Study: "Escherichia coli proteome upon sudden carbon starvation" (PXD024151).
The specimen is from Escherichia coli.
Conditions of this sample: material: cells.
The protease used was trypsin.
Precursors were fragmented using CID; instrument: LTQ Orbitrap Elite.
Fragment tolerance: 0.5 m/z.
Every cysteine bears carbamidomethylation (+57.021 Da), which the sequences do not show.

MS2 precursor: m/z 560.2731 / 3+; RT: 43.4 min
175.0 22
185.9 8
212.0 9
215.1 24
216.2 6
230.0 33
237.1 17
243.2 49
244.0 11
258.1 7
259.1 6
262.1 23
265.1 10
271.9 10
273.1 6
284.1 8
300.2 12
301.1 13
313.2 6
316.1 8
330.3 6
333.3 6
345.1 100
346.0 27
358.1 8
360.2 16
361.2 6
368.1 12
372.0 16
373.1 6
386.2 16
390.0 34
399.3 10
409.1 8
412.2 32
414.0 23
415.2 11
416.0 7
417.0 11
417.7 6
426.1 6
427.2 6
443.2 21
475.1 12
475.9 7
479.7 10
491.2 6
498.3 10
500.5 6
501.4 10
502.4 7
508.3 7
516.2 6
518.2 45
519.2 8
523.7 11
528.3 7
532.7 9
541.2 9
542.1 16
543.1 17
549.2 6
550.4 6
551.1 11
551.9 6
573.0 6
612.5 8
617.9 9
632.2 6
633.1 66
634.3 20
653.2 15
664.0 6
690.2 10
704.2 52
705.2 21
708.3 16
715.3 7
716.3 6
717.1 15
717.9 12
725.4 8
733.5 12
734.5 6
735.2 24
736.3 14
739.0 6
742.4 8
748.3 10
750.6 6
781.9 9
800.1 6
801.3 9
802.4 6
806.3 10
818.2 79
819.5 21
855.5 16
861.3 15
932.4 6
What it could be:
  TKQGM(ox)WLNADQQSR (confidence 0.99)
PTMs: oxidation on M5
Molecular formula: C69H111N23O24S
Precursor mass error: +4.9 ppm
Explained intensity: 30%
Bonds covered: 10 of 13
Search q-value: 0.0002
Protein's organism: Escherichia coli
Precursor neutral mass: 1677.797 Da
What each peak is:
- 175.0: y1
- 212.0: b2-H2O
- 230.0: b2
- 262.1: y2
- 358.1: b3
- 390.0: y3
- 518.2: y4
- 519.2: y4 13C
- 523.7: b9++
- 633.1: y5
- 704.2: y6
- 705.2: y6 13C
- 725.4: y12++
- 748.3: b6
- 818.2: y7
- 861.3: b7